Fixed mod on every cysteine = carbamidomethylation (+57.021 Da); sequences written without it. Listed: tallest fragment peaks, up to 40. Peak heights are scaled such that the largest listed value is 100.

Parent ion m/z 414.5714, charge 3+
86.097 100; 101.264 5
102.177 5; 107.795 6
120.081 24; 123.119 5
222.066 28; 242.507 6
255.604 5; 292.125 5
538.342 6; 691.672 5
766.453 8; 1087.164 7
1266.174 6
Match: IGGTFDLIHLR
Confidence in the match: 60%
Competing matches: n/a
Interpreted peaks: 538.34: y4, 766.45: y6, 86.10: immonium L/I, 120.08: immonium F

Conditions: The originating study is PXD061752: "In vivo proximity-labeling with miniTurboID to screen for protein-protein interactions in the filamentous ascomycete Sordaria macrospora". The sample was obtained from Sordaria macrospora. Sample conditions: material: mycelium, biotin affinity-enriched proteins; medium: Biomalt maize medium. The digestion used trypsin. The measurements were made on Q Exactive HF. Fragment m/z values are singly charged equivalents where a charge could be assigned, and as recorded otherwise.